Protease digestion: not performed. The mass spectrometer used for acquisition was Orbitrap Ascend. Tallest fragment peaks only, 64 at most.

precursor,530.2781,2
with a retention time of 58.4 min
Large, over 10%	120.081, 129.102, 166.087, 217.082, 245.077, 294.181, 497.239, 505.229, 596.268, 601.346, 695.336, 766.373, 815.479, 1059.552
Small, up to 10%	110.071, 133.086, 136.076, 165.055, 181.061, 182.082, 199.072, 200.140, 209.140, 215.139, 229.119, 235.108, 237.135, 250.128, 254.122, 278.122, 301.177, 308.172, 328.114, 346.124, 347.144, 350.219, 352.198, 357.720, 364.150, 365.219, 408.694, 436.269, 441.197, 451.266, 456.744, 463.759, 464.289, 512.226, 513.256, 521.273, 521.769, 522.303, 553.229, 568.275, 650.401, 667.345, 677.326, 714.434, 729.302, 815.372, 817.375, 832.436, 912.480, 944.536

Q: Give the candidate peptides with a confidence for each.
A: DETLHVAKF (99%)

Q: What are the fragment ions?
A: 166.087 [y(1)+]; 294.181 [y(2)+]; 365.219 [y(3)+]; 464.289 [y(4)+]; 601.346 [y(5)+]; 301.177 [y(5)++]; 714.434 [y(6)+]; 357.720 [y(6)++]; 815.479 [y(7)+]; 245.077 [b(2)+]; 346.124 [b(3)+]; 596.268 [b(5)+]; 695.336 [b(6)+]; 766.373 [b(7)+]; 463.759 [y(8)-H2O++]; 328.114 [b(3)-H2O+]; 441.197 [b(4)-H2O+]; 677.326 [b(6)-H2O+]; 217.082 [a(2)+]; 568.275 [a(5)+]; 667.345 [a(6)+]; 521.273 [prec-H2O++]; 521.769 [prec-NH3++]; 1059.552 [prec+]; 200.140 [internal-AK]; 209.140 [internal-HV-CO]; 215.139 [internal-TL]; 237.135 [internal-HV]; 308.172 [internal-HVA]; 350.219 [internal-LHV]; 352.198 [internal-TLH]; 436.269 [internal-HVAK]; 451.266 [internal-TLHV]; 110.071 [immonium H]; 120.081 [immonium F]